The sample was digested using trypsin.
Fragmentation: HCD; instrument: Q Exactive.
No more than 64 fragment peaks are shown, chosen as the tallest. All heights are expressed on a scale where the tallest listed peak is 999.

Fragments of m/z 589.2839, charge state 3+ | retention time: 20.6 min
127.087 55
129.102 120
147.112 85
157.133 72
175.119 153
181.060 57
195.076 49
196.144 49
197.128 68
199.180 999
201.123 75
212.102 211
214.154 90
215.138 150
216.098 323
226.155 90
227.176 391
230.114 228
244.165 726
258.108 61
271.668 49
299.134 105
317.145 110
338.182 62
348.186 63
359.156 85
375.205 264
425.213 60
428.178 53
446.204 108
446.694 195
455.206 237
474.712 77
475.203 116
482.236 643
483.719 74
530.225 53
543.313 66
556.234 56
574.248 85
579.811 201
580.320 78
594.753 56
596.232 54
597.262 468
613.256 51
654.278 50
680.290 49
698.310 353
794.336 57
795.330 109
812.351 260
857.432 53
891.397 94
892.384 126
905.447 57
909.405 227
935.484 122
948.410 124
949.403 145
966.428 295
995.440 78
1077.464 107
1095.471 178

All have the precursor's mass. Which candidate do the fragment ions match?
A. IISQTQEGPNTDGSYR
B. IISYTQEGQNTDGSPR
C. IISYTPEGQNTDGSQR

The answer is A, IISQTQEGPNTDGSYR.

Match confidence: confident, 99%
Interpreted peaks: [(175.119, "y1"), (199.180, "a2"), (201.123, "internal-IS"), (212.102, "internal-PN"), (216.098, "internal-SQ"), (227.176, "b2"), (230.114, "internal-QT"), (258.108, "internal-QE"), (299.134, "y5(2+)"), (317.145, "internal-SQT"), (338.182, "y2"), (359.156, "internal-TQE"), (425.213, "y3"), (428.178, "internal-PNTD"), (446.204, "y8-18(2+)"), (446.694, "y8-17(2+)"), (455.206, "y8(2+)"), (474.712, "y9-18(2+)"), (475.203, "y9-17(2+)"), (482.236, "y4"), (483.719, "y9(2+)"), (543.313, "b5"), (597.262, "y5"), (654.278, "y12-17(2+)"), (698.310, "y6"), (794.336, "y7-18"), (795.330, "y7-17"), (812.351, "y7"), (857.432, "b8"), (891.397, "y8-18"), (892.384, "y8-17"), (909.405, "y8"), (948.410, "y9-18"), (949.403, "y9-17"), (966.428, "y9"), (1077.464, "y10-18"), (1095.471, "y10")]